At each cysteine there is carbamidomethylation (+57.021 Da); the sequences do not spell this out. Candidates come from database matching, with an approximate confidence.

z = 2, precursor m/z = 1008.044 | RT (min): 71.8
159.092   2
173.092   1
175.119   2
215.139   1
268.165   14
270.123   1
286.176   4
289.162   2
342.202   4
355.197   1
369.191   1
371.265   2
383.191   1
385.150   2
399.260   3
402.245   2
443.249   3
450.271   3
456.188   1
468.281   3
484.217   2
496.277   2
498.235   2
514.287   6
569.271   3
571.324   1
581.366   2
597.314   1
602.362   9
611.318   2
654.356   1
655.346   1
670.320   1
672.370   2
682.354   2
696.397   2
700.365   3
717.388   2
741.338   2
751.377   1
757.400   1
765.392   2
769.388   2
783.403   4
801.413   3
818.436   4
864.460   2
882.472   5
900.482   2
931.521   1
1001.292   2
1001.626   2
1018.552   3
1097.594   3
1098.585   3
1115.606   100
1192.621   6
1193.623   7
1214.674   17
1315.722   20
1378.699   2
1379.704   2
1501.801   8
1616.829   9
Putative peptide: ATLLDWTVPSLTDSILNR, very high, 99%
Elemental formula: C90H147N23O29; Theoretical neutral mass: 2014.0735 Da; Backbone bonds with an ion: 15 of 17; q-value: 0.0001; Protein match: Slr0670 protein (slr0670, P72937); Organism: Synechocystis sp.
What each peak is:
mz,ion
159.092,imm W
173.092,b2
175.119,y1
215.139,internal TL
268.165,b3-H2O
286.176,b3
289.162,y2
342.202,internal LLD
371.265,a4
399.260,b4
402.245,y3
443.249,internal TLLD
496.277,b5-H2O
514.287,b5
602.362,y5
672.370,a6
682.354,b6-H2O
700.365,b6
717.388,y6
783.403,b7-H2O
801.413,b7
818.436,y7
882.472,b8-H2O
900.482,b8
931.521,y8
1018.552,y9
1097.594,y10-H2O
1098.585,y10-NH3
1115.606,y10
1214.674,y11
1315.722,y12
1501.801,y13
1616.829,y14

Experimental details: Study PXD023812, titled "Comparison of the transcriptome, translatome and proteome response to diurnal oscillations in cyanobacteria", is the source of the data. The sample is from Synechocystis sp. PCC 6803 substr. GT-I. Conditions of this sample: strain: PCC 6803 substrain GT-I; material: cells; medium: BG-11; setting: turbidostat photobioreactor, artificial day-night light regime, 7% CO2. The protease here was trypsin. The spectra come from Q Exactive HF, and fragmentation was by HCD.